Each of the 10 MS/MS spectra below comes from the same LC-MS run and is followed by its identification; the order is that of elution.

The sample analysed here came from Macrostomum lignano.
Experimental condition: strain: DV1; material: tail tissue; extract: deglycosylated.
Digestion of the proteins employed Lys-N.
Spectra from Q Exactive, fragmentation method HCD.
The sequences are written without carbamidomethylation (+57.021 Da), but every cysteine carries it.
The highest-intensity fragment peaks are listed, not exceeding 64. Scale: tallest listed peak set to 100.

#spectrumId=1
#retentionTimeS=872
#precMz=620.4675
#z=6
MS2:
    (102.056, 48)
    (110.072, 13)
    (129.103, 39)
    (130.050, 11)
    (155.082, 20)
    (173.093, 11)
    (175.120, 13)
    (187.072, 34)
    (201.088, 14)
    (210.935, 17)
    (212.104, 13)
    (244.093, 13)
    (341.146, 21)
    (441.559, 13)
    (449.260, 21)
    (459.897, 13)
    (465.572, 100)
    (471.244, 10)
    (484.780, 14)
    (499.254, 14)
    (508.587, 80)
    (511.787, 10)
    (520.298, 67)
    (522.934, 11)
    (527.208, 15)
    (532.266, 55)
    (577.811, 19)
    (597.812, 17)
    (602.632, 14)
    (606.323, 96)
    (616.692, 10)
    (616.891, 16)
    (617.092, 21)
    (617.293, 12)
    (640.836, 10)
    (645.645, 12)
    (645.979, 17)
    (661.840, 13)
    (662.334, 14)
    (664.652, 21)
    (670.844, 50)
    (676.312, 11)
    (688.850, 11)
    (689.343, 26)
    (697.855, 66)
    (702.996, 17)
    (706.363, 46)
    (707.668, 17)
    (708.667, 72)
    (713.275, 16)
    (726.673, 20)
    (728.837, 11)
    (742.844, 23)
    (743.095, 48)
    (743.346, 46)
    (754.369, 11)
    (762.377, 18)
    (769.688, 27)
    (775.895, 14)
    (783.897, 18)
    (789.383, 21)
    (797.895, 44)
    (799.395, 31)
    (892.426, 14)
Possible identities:
* KPRNRRGGGGENDEAPGGEGEGEAEGDAAPGQRRQR (strong)
Monoisotopic mass: 3716.7460 Da
Fragment annotation: 175.120 is y1 +R | 449.260 is y7 2+ | 484.780 is y8 2+ +A | 520.298 is y9 2+ +A | 577.811 is y10 2+ +D | 606.323 is y11 2+ +G | 670.844 is y12 2+ +E | 706.363 is y13 2+ +A | 471.244 is y13 3+ | 799.395 is y15 2+ +GE | 892.426 is y17 2+ +GE | 676.312 is y20 3+ +GGE | 708.667 is y21 3+ +P | 697.855 is b13 2+ | 465.572 is b13 3+ | 762.377 is b14 2+ +E | 508.587 is b14 3+ | 797.895 is b15 2+ +A | 532.266 is b15 3+ | 602.632 is b18 3+ +PGG | 645.645 is b19 3+ +E | 664.652 is b20 3+ +G | 707.668 is b21 3+ +E | 726.673 is b22 3+ +G | 769.688 is b23 3+ +E | 511.787 is y9-NH3 2+ | 597.812 is y11-NH3 2+ | 661.840 is y12-H2O 2+ | 662.334 is y12-NH3 2+ | 688.850 is b13-H2O 2+ | 689.343 is b13-NH3 2+ | 789.383 is b15-NH3 2+ | 155.082 is int(PG) | 173.093 is int(EA-CO) | 187.072 is int(GE) | 201.088 is int(EA) | 212.104 is int(PGG) | 244.093 is int(EN) | 341.146 is int(PGGE) | 527.208 is int(PGGEGE) | 102.056 is imm(E) | 645.979 is b19 3+ isotope

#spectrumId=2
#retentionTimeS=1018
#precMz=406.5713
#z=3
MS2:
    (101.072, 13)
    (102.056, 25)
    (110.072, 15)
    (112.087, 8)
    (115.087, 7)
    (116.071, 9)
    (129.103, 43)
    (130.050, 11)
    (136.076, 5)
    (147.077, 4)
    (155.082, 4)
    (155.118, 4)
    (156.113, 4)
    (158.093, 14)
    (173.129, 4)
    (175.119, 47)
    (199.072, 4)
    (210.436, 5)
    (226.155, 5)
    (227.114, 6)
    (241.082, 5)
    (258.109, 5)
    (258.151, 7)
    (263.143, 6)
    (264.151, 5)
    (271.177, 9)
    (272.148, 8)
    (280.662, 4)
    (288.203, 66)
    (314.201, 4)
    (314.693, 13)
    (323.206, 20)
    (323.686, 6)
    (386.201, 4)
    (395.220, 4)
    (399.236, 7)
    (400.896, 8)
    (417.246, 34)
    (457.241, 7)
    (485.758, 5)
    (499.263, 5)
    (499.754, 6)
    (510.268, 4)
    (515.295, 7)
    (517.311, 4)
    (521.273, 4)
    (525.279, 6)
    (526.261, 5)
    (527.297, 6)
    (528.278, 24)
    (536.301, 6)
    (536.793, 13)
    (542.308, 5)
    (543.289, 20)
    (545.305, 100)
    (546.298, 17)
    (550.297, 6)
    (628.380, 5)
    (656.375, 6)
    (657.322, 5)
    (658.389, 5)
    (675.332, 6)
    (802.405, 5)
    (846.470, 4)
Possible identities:
* KSRSTIQELR (very strong)
Monoisotopic mass: 1216.6888 Da
Fragment annotation: 175.119 is y1 +R | 288.203 is y2 +L | 417.246 is y3 +E | 545.305 is y4 +Q | 658.389 is y5 +I | 846.470 is y7 +ST | 280.662 is b5 2+ | 158.093 is y1-NH3 | 271.177 is y2-NH3 | 399.236 is y3-H2O | 527.297 is y4-H2O | 528.278 is y4-NH3 | 264.151 is y4-H2O 2+ | 536.301 is y9-H2O 2+ | 536.793 is y9-NH3 2+ | 542.308 is b5-H2O | 543.289 is b5-NH3 | 272.148 is b5-NH3 2+ | 656.375 is b6-NH3 | 457.241 is b8-NH3 2+ | 400.896 is p-NH3 3+ | 258.109 is int(QE) | 101.072 is imm(Q) | 102.056 is imm(E) | 112.087 is imm(R-NH3)

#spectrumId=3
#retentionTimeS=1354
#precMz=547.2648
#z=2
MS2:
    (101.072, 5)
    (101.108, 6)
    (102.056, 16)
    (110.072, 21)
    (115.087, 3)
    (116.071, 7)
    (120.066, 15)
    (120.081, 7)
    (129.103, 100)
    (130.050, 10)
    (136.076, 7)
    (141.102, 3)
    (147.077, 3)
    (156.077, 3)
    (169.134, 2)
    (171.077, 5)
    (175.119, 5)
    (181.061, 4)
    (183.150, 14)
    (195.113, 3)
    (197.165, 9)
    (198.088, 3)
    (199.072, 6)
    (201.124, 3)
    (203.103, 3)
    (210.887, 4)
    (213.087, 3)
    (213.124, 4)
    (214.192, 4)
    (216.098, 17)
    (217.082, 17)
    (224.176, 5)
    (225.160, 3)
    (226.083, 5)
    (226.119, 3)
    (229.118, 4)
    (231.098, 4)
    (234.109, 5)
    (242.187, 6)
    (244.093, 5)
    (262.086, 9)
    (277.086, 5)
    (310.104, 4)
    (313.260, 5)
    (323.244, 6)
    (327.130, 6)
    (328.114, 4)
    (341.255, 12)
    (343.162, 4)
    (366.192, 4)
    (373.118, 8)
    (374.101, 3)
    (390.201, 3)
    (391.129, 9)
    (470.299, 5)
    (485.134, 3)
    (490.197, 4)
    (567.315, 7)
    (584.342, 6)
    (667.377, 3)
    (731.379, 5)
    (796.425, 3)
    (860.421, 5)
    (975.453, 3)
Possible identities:
* KIVENM(+15.99)ENT (very strong)
Monoisotopic mass: 1092.5121 Da
Fragment annotation: 120.066 is y1 +T | 234.109 is y2 +N | 242.187 is b2 +KI | 341.255 is b3 +V | 470.299 is b4 +E | 584.342 is b5 +N | 731.379 is b6 +M(+15.99) | 366.192 is b6 2+ | 860.421 is b7 +E | 102.056 is y1-H2O | 216.098 is y2-H2O | 217.082 is y2-NH3 | 224.176 is b2-H2O | 225.160 is b2-NH3 | 323.244 is b3-H2O | 567.315 is b5-NH3 | 667.377 is b6-CH4SO | 796.425 is b7-CH4SO | 101.108 is a1 | 214.192 is a2 | 313.260 is a3 | 343.162 is int(VEN) | 373.118 is int(ENM(+15.99)-H2O) | 391.129 is int(ENM(+15.99)) | 490.197 is int(VENM(+15.99))

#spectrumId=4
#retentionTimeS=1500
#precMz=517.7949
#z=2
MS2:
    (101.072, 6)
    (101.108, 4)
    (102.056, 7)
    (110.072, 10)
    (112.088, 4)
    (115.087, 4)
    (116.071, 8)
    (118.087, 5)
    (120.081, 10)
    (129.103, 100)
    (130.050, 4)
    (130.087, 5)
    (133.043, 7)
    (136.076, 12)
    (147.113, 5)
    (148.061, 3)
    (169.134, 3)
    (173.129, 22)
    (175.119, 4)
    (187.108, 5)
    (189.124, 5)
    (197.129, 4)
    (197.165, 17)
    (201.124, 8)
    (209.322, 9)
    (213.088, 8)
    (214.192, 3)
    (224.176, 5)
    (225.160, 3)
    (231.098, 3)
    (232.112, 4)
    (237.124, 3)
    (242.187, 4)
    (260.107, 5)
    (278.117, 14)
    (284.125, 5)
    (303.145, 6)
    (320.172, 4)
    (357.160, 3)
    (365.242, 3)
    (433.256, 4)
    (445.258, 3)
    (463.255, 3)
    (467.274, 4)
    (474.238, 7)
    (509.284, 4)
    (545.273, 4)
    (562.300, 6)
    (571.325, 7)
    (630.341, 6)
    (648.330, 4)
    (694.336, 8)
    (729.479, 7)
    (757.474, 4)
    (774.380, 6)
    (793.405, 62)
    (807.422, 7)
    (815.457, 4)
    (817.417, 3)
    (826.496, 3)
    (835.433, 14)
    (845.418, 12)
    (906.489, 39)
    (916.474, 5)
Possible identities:
* KIYRPVCV (very strong)
Monoisotopic mass: 1033.5743 Da
Fragment annotation: 118.087 is y1 +V | 278.117 is y2 +C | 474.238 is y4 +PV | 630.341 is y5 +R | 793.405 is y6 +Y | 906.489 is y7 +I | 242.187 is b2 +KI | 757.474 is b6 | 260.107 is y2-H2O | 224.176 is b2-H2O | 225.160 is b2-NH3 | 101.108 is a1 | 214.192 is a2 | 729.479 is a6 | 509.284 is p-NH3 2+ | 357.160 is int(PVC) | 433.256 is int(IYR) | 112.088 is imm(R-NH3) | 133.043 is imm(C(cam)) | 136.076 is imm(Y)

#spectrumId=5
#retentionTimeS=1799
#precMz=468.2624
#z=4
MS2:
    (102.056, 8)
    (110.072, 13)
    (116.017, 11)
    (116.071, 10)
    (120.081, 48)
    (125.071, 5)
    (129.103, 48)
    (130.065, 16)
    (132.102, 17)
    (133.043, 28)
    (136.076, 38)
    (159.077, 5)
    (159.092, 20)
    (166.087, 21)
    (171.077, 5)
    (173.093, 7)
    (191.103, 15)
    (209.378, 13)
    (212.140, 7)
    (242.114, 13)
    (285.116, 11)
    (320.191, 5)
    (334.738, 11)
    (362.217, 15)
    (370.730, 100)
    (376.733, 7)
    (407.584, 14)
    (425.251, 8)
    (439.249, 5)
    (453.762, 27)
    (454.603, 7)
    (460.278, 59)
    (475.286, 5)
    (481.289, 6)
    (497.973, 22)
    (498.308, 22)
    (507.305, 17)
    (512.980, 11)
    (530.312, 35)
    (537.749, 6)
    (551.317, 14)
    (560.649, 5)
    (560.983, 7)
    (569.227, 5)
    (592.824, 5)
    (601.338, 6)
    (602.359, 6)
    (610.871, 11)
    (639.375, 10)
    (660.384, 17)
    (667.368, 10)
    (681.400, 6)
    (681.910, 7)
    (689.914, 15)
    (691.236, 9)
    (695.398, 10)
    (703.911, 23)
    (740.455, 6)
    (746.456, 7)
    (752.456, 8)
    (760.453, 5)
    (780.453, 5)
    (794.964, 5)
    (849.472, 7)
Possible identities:
* KAIRRDPRINWICTA (strong)
Monoisotopic mass: 1869.0156 Da
Fragment annotation: 191.103 is y2 +TA | 740.455 is b6 | 370.730 is b6 2+ | 610.871 is b10 2+ | 407.584 is b10 3+ | 703.911 is b11 2+ +W | 760.453 is b12 2+ +I | 507.305 is b12 3+ | 560.649 is b13 3+ +C | 173.093 is y2-H2O | 362.217 is b6-NH3 2+ | 602.359 is b10-NH3 2+ | 695.398 is b11-NH3 2+ | 481.289 is int(PRIN) | 667.368 is int(PRINW) | 780.453 is int(PRINWI) | 133.043 is imm(C(cam)) | 159.092 is imm(W) | 560.983 is b13 3+ isotope

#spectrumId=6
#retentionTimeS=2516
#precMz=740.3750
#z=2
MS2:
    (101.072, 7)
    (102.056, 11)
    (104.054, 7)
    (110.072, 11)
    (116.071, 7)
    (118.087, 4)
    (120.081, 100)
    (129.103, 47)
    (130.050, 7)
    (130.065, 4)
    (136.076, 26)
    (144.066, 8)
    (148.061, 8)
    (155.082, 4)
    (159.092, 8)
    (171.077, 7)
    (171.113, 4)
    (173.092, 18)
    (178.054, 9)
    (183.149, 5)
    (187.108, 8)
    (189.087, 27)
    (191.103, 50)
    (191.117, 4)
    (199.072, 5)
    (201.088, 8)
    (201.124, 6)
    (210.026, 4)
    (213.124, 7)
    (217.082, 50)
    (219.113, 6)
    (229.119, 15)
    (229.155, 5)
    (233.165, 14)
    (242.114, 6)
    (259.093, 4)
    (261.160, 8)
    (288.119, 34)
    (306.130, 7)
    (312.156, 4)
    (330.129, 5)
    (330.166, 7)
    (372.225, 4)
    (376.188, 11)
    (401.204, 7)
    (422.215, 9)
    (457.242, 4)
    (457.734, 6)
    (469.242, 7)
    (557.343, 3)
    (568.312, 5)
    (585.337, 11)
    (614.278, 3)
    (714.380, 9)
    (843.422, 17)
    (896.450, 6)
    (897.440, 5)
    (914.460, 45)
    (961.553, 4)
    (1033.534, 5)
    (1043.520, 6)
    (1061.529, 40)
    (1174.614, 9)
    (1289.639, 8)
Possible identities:
* KTAANVEEAFIDTA (very strong)
Monoisotopic mass: 1478.7253 Da
Fragment annotation: 191.103 is y2 +TA | 306.130 is y3 +D | 372.225 is b4 | 585.337 is b6 +NV | 714.380 is b7 +E | 843.422 is b8 +E | 422.215 is b8 2+ | 914.460 is b9 +A | 457.734 is b9 2+ | 1061.529 is b10 +F | 1174.614 is b11 +I | 1289.639 is b12 +D | 173.092 is y2-H2O | 288.119 is y3-H2O | 401.204 is y4-H2O | 213.124 is b2-NH3 | 469.242 is b5-NH3 | 568.312 is b6-NH3 | 896.450 is b9-H2O | 897.440 is b9-NH3 | 1043.520 is b10-H2O | 557.343 is a6 | 1033.534 is a10 | 189.087 is int(DT-CO) | 191.117 is int(AF-CO) | 199.072 is int(DT-H2O) | 201.088 is int(EA) | 201.124 is int(VE-CO) | 217.082 is int(DT) | 219.113 is int(AF) | 229.119 is int(VE) | 233.165 is int(FI-CO) | 259.093 is int(EE) | 261.160 is int(FI) | 312.156 is int(IDT-H2O) | 330.129 is int(EEA) | 330.166 is int(IDT) | 376.188 is int(FID) | 102.056 is imm(E) | 120.081 is imm(F)

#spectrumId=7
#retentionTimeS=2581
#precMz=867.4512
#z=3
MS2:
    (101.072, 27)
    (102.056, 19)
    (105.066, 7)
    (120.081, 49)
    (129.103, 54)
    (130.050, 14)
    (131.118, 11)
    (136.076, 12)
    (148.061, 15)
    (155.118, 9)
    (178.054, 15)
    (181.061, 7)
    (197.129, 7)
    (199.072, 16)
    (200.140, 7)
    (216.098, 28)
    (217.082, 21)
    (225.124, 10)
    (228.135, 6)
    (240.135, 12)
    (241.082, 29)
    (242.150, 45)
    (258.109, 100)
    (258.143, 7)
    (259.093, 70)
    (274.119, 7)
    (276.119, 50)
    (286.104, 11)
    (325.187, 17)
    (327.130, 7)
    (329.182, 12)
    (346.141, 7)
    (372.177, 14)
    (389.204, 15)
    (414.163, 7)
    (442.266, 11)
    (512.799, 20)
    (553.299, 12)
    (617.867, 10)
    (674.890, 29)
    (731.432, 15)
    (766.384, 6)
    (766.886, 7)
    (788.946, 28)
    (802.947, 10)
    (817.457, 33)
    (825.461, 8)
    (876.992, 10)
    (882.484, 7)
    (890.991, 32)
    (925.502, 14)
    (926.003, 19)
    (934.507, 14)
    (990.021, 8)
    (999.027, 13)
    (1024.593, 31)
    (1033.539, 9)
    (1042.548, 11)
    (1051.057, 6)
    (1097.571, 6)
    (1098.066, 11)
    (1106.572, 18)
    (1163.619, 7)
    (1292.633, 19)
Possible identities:
* KAALEQRVQPLNIDGFSESQLQE (very strong)
Monoisotopic mass: 2599.3242 Da
Fragment annotation: 148.061 is y1 +E | 276.119 is y2 +Q | 389.204 is y3 +L | 200.140 is b2 +KA | 1024.593 is b9 | 512.799 is b9 2+ | 617.867 is b11 2+ +PL | 674.890 is b12 2+ +N | 731.432 is b13 2+ +I | 788.946 is b14 2+ +D | 817.457 is b15 2+ +G | 890.991 is b16 2+ +F | 934.507 is b17 2+ +S | 999.027 is b18 2+ +E | 1042.548 is b19 2+ +S | 1106.572 is b20 2+ +Q | 130.050 is y1-H2O | 258.109 is y2-H2O | 259.093 is y2-NH3 | 372.177 is y3-NH3 | 882.484 is b16-NH3 2+ | 925.502 is b17-H2O 2+ | 990.021 is b18-H2O 2+ | 1033.539 is b19-H2O 2+ | 1097.571 is b20-H2O 2+ | 1098.066 is b20-NH3 2+ | 199.072 is int(SE-H2O) | 216.098 is int(SQ) | 217.082 is int(SE) | 228.135 is int(VQ) | 242.150 is int(QL) | 325.187 is int(VQP) | 329.182 is int(SQL) | 553.299 is int(PLNID) | 101.072 is imm(Q) | 102.056 is imm(E) | 120.081 is imm(F) | 926.003 is b17-H2O 2+ isotope

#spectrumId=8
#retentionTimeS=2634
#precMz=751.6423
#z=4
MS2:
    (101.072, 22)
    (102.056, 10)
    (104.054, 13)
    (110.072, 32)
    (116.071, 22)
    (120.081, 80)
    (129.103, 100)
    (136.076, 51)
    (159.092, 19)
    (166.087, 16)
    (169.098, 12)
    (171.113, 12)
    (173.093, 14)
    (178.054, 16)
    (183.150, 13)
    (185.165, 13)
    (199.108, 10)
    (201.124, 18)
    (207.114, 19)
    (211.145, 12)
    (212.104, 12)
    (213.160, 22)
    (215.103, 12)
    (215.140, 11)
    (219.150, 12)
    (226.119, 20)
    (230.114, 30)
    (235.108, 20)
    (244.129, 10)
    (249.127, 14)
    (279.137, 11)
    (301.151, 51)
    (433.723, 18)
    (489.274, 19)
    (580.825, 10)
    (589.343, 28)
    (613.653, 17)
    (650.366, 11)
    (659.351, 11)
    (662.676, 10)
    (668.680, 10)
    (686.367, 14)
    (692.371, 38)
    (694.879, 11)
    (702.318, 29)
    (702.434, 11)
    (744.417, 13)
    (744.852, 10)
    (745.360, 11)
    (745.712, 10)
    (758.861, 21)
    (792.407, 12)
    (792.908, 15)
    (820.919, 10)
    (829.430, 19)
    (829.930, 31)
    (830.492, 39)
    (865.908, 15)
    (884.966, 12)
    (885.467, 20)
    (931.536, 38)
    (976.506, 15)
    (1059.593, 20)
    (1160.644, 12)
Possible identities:
* KDLGVHSEMFSDGIVDLTQTGAITNARK (strong)
Monoisotopic mass: 3002.5131 Da
Fragment annotation: 589.343 is y5 | 702.434 is y6 +I | 830.492 is y8 +GA | 931.536 is y9 +T | 1059.593 is y10 +Q | 1160.644 is y11 +T | 580.825 is y11 2+ | 694.879 is y13 2+ +DL | 744.417 is y14 2+ +V | 244.129 is b2 +KD | 650.366 is b6 | 433.723 is b8 2+ +SE | 702.318 is b13 2+ | 758.861 is b14 2+ +I | 865.908 is b16 2+ +VD | 129.103 is y1-H2O | 686.367 is y13-NH3 2+ | 226.119 is b2-H2O | 199.108 is b4-NH3 2+ | 212.104 is int(TGA-H2O) | 230.114 is int(TGA) | 101.072 is imm(Q) | 102.056 is imm(E) | 104.054 is imm(M) | 110.072 is imm(H) | 120.081 is imm(F)

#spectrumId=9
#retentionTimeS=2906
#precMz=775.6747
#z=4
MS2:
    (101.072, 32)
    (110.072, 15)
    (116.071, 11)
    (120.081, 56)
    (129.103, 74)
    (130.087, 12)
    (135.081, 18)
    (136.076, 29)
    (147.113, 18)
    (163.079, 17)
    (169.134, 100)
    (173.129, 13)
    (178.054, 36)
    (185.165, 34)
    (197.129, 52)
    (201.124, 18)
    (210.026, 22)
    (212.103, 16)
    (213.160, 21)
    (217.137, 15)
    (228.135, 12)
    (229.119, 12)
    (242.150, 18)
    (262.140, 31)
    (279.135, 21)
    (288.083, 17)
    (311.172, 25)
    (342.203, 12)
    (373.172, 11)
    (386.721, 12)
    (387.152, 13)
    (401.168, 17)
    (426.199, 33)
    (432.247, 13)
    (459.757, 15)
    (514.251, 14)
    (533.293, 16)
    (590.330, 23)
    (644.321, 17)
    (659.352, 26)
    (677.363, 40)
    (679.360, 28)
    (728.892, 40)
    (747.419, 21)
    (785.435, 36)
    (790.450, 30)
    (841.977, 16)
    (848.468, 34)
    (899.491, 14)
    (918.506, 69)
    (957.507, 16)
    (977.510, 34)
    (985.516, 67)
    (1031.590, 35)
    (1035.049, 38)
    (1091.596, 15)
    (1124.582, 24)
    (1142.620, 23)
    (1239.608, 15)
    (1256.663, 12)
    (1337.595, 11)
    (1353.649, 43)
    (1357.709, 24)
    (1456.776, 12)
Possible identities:
* KFTGGVSIQIVGDDLLVTNPERVQTGIDK (very strong)
Monoisotopic mass: 3098.6612 Da
Fragment annotation: 147.113 is y1 +K | 262.140 is y2 +D | 432.247 is y4 +GI | 533.293 is y5 +T | 1142.620 is y10 | 1256.663 is y11 +N | 1357.709 is y12 +T | 679.360 is y12 2+ | 1456.776 is y13 +V | 728.892 is y13 2+ | 785.435 is y14 2+ +L | 841.977 is y15 2+ +L | 899.491 is y16 2+ +D | 985.516 is y18 2+ +GD | 1035.049 is y19 2+ +V | 1091.596 is y20 2+ +I | 590.330 is b6 | 677.363 is b7 +S | 790.450 is b8 +I | 918.506 is b9 +Q | 459.757 is b9 2+ | 1031.590 is b10 +I | 129.103 is y1-H2O | 130.087 is y1-NH3 | 644.321 is y6-NH3 | 659.352 is b7-H2O | 386.721 is b8-H2O 2+ | 173.129 is int(SI-CO) | 185.165 is int(IV-CO) | 201.124 is int(SI) | 212.103 is int(NP) | 213.160 is int(IV) | 228.135 is int(VQ) | 229.119 is int(DL) | 242.150 is int(IQ) | 288.083 is int(GDD) | 342.203 is int(DLL) | 387.152 is int(VGDD) | 401.168 is int(GDDL) | 101.072 is imm(Q) | 120.081 is imm(F)

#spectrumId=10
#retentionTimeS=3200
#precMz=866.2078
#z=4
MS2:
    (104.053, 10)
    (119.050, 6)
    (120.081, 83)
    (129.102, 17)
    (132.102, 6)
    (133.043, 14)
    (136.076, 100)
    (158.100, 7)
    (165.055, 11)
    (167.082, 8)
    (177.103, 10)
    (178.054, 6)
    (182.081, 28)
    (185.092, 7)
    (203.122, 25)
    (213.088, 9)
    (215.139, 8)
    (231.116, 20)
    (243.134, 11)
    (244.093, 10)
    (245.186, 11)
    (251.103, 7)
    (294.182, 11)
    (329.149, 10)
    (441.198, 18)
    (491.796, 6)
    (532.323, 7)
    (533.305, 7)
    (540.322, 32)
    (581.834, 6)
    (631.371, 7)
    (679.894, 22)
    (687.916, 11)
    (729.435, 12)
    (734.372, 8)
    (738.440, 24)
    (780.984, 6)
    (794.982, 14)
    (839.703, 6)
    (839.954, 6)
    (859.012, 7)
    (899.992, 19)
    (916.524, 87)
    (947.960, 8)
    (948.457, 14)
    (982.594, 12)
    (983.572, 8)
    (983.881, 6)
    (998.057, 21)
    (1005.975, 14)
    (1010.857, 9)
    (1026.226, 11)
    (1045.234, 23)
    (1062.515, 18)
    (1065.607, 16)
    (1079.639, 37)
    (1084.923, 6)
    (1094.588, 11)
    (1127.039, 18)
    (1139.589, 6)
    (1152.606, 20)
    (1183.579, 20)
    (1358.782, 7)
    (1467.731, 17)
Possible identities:
* KDIRIPEVNPPVPDIDYSSSCPPGWRQILL (strong)
Monoisotopic mass: 3460.7813 Da
Fragment annotation: 132.102 is y1 +L | 245.186 is y2 +L | 982.594 is y8 | 491.796 is y8 2+ | 1079.639 is y9 +P | 540.322 is y9 2+ | 1065.607 is b9 | 533.305 is b9 2+ | 581.834 is b10 2+ +P | 1358.782 is b12 +PV | 679.894 is b12 2+ | 899.992 is b16 2+ | 1183.579 is b21-NH3 2+ | 294.182 is int(PPV) | 441.198 is int(PDID) | 133.043 is imm(C(cam)) | 136.076 is imm(Y)